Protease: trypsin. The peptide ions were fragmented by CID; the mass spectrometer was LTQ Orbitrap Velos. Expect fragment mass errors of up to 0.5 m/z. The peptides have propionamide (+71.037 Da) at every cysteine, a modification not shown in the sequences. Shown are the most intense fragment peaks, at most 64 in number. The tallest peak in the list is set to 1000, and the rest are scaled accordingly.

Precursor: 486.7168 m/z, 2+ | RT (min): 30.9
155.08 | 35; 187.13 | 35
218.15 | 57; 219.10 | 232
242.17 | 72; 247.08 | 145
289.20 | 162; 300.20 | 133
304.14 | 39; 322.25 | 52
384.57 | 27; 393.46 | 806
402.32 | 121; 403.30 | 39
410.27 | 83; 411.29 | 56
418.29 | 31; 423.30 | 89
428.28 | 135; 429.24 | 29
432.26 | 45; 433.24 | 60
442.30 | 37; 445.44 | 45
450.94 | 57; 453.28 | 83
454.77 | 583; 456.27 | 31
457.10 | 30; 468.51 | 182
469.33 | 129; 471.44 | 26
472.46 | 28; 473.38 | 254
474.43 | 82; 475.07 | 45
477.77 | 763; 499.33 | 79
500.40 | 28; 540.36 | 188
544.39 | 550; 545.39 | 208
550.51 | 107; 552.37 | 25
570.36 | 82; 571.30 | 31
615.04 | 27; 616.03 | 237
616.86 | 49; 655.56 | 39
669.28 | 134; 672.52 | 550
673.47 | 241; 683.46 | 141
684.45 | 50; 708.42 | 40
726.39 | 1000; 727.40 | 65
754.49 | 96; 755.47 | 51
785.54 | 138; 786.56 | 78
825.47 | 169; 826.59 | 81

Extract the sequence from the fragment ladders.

Given a precursor m/z of 486.7168 and a charge of 2+, the neutral mass equals 971.419 Da.

y series (read from the C-terminus; start 19.018, water plus a proton):
y2 322.25: +303.23 = a gap that may be C(+71.04) + E, or F + R, or M(+15.99) + R (this step gives no order)
y3 453.28: +131.03 = M
y4 540.36: +87.08 = S
y5 669.28: +128.92 = E
y6 726.39: +57.11 = G
y7 825.47: +99.08 = V
From the end of the y ladder to the whole peptide (MH+): 146.96 = perhaps F, or M(+15.99)

The b ladder begins at 1.007 (a proton) and is read from the N-terminus:
b2 247.08: +246.07 = a gap that may be D + M, or F + V, or M(+15.99) + V (this step gives no order)
b3 304.14: +57.06 = G
b4 433.24: +129.10 = E

Result: [146.96]VGESM[303.23], incomplete where a mass is shown.

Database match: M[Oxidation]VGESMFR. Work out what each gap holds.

Gap 146.96 -> M[Oxidation] (147.035)
Gap 303.23 -> FR (303.170)
The whole peptide comes to 971.420 Da, against 971.419 measured.

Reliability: 99%
Peaks accounted for: {"219.10": "a2", "247.08": "b2", "304.14": "b3", "322.25": "y2", "433.24": "b4", "453.28": "y3", "477.77": "prec-H2O(2+)", "540.36": "y4", "669.28": "y5", "708.42": "y6-H2O", "726.39": "y6", "727.40": "y6+i", "825.47": "y7", "826.59": "y7+i"}